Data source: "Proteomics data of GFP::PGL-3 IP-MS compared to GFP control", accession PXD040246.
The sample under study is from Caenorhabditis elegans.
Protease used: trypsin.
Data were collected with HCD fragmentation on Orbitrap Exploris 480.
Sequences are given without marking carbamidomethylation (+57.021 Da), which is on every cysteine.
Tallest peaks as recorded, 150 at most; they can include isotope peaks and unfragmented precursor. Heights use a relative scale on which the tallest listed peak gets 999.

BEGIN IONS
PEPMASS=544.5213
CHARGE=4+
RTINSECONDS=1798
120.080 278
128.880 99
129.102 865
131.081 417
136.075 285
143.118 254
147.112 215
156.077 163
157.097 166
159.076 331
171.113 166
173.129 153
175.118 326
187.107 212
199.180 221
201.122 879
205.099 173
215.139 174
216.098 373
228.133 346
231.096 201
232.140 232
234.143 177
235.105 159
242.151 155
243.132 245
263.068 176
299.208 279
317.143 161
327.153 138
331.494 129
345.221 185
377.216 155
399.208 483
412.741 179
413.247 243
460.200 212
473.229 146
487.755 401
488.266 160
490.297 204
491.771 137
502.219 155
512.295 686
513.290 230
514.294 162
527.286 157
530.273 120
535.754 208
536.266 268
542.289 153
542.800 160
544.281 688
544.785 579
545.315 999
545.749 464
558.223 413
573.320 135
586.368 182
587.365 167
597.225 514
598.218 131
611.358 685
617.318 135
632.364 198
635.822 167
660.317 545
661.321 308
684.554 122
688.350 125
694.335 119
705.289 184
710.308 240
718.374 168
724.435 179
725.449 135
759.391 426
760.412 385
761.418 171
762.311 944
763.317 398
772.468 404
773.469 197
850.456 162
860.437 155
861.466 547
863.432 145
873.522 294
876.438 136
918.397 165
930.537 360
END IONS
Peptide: KTESVDVM(+15.99)DATGSNIVLSHR
P(correct): 90%
Other candidates: none found
Modifications: oxidation on M8 | Chemical formula: C89H151N27O34S | Error: -3.5 ppm | Matched intensity: 17% | Backbone bonds with an ion: 9 of 19 | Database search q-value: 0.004 | Organism: Caenorhabditis elegans | Neutral mass: 2174.056 Da | Order not fixed by the main ion series: K1-D6, M8-A10, G12-N14, S18-H19
Fragment annotation:
- y1, 175.118
- y3, 399.208
- y4, 512.295
- y5, 611.358
- y6, 724.435
- y6^3+, 242.151
- y9^2+, 491.771
- y10^2+, 542.289
- b6, 660.317
- b7, 759.391
- b5-H2O, 527.286
- b9-H2O^2+, 502.219
- b6 iso1, 661.321